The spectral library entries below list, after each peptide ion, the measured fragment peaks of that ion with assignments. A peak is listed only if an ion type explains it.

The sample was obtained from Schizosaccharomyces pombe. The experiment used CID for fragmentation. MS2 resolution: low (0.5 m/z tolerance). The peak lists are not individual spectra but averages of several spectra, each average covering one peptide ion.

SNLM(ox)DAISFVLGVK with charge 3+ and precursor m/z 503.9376
-----
(147.10, 7) = y1
(174.20, 5) = a2
(202.10, 6) = b2
(246.10, 11) = y2
(303.20, 24) = y3
(372.10, 11) = b7-H2O 2+
(375.40, 61) = y7 2+
(381.40, 15) = b7 2+
(398.20, 9) = y4-H2O
(416.10, 59) = y4
(425.00, 30) = b8 2+
(462.20, 2) = b4
(515.20, 35) = y5
(525.00, 7) = y10 2+
(547.70, 16) = b10 2+
(577.20, 22) = b5
(604.30, 28) = b11 2+
(631.30, 12) = b6-NH3
(632.90, 16) = b12 2+
(648.30, 100) = b6
(655.30, 18) = y12 2+
(662.30, 40) = y6
(682.30, 21) = b13 2+
(749.60, 83) = y7
(750.40, 20) = y7 M+1
(761.30, 41) = b7
(762.30, 8) = b7 M+1
-----
Probability correct: 0.99